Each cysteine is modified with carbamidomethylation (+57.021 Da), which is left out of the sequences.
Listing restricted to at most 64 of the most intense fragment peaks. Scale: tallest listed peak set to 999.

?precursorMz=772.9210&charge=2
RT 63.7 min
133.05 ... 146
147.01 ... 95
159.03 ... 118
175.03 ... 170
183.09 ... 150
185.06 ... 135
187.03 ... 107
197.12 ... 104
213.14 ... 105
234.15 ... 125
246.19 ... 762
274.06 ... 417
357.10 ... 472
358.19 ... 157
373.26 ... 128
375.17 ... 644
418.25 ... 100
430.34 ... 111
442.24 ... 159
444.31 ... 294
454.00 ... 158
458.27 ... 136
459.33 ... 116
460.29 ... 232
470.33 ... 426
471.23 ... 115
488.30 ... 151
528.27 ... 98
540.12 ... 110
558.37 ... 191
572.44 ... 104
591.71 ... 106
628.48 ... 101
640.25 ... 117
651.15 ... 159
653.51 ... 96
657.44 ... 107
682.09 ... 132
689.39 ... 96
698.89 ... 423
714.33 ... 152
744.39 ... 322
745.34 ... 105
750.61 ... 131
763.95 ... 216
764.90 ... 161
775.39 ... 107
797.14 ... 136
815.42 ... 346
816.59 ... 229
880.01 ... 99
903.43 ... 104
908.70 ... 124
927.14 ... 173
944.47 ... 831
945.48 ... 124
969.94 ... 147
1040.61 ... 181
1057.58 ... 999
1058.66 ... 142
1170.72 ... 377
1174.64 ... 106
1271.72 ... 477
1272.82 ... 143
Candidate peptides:
  CLTIIEASVNPISK - 99%
Formula: C67H117N17O22S; Calculated mass: 1543.8280 Da; Precursor error: -0.3 ppm; Share of listed intensity explained: 64%; Bond coverage: 11 of 13; Observed mass: 1543.827 Da; Order not shown by the fragments: C1-L2, P11-I12
Labelled peaks: a1 133.05 | y1 147.01 | y2 234.15 | a2 246.19 | b2 274.06 | b3-18 357.10 | b3-18 isotope 358.19 | b3 375.17 | y4 444.31 | a4 460.29 | b4-18 470.33 | b4-18 isotope 471.23 | b4 488.30 | y5 558.37 | y6 657.44 | y7 744.39 | y7 isotope 745.34 | prec-18^2 763.95 | y8 815.42 | y8 isotope 816.59 | y9 944.47 | y9 isotope 945.48 | y10 1057.58 | y10 isotope 1058.66 | y11 1170.72 | y12 1271.72 | y12 isotope 1272.82

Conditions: Sample organism: Homo sapiens. Protein digestion was performed with trypsin. MS/MS on Orbitrap Fusion, fragmentation by HCD. MS2 resolution: low (0.5 m/z tolerance).